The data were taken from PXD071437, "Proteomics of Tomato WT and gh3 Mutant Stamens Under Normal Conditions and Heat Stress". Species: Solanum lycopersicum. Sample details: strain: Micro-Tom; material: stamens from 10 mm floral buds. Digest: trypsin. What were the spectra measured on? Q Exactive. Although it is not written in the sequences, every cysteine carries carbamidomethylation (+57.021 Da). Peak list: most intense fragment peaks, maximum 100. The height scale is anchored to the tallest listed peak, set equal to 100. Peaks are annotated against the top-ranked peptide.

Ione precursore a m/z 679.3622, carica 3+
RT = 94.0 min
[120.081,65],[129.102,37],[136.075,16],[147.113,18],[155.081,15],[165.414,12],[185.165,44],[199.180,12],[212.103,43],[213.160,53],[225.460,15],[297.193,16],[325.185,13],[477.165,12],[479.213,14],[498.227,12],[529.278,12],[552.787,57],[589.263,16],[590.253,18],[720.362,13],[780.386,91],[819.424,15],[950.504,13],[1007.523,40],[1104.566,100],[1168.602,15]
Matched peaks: 147.11 y1 | 780.39 y8 | 950.50 y10 | 1007.52 y11 | 1104.57 y12 | 552.79 y12++ | 720.36 b6 | 819.42 b7 | 129.10 y1-H2O | 477.17 b4-NH3 | 589.26 b5-H2O | 155.08 int. PG | 185.17 int. IV-CO | 212.10 int. PGG | 213.16 int. IV | 325.19 int. LPGG | 479.21 int. SYDL | 120.08 F immonium | 136.08 Y immonium
Candidate sequences: {"QSYDLIVLPGGLGGAETFAK": "high"}
PTMs: none | Monoisotopic mass: 2035.0626 Da | Matched intensity: 86% | Bond coverage: 7 of 19 | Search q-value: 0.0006 | Protein's organism: Solanum lycopersicum | Precursor neutral mass: 2035.065 Da | Order not shown by the fragments: Q1-I6, G11-L12, G13-A19